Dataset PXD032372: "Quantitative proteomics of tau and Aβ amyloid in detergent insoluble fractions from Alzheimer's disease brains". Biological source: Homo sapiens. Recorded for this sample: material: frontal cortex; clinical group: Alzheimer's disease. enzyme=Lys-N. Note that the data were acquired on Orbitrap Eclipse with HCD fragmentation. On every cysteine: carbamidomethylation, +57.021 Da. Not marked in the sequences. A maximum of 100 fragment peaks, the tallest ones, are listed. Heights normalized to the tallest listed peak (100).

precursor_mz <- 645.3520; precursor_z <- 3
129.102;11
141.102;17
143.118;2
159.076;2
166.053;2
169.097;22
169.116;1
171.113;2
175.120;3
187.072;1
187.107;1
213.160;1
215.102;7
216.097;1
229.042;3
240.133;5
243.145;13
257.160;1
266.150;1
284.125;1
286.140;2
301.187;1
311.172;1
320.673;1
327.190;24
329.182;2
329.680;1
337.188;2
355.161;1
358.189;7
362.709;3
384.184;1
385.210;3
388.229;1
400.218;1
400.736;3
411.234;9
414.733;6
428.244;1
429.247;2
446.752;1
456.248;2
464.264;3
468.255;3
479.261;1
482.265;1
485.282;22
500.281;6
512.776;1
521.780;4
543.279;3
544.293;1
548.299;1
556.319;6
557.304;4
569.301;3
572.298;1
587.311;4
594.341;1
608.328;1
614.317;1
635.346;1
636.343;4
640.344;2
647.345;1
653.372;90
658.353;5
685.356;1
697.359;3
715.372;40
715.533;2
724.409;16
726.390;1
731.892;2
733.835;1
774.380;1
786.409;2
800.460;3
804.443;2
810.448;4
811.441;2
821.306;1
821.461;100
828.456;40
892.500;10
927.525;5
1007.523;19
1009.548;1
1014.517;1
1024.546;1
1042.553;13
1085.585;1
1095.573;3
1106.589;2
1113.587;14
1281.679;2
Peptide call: KQTAASAGLVDAPAPAPAAAR
Probability correct: 99%
Alternative assignments: none close
Mods: none
Monoisotopic mass: 1933.0381 Da
Precursor error: -2.0 ppm
Cleavages seen: 16 of 20
Protein match: Synapsin-2 (SYN2, Q92777)
Organism: Homo sapiens
Assignments:
ion	m/z
int(AP-CO)	141.102
int(GL-CO)	143.118
int(AS)	159.076
int(AP)	169.097
int(GL)	171.113
y1	175.120
int(DA)	187.072
int(VD-CO)	187.107
int(LV)	213.160
int(VD)	215.102
int(SAG)	216.097
b2-NH3	240.133
y5++	243.145
b2	257.160
int(PAP)	266.150
int(DAP)	284.125
int(VDA)	286.140
int(APAA)	311.172
b7-H2O++	320.673
y7++	327.190
int(SAGL)	329.182
b7++	329.680
int(APAP)	337.188
int(DAPA)	355.161
b8++	358.189
y8++	362.709
int(GLVD)	385.210
y4	388.229
y9++	411.234
b9++	414.733
b4	429.247
y10++	446.752
b10++	464.264
y5-NH3	468.255
int(PAPAAA)	479.261
y5	485.282
b5	500.281
b11-H2O++	512.776
b11++	521.780
y6	556.319
b12++	557.304
b6-H2O	569.301
b6	587.311
y7-NH3	636.343
b7-H2O	640.344
y7	653.372
b7	658.353
b8-H2O	697.359
b8	715.372
y8	724.409
a9	800.460
y9-NH3	804.443
b9-H2O	810.448
y9	821.461
b9	828.456
y10	892.500
b10	927.525
y11	1007.523
b11-H2O	1024.546
b11	1042.553
b12-H2O	1095.573
y12	1106.589
b12	1113.587
b14	1281.679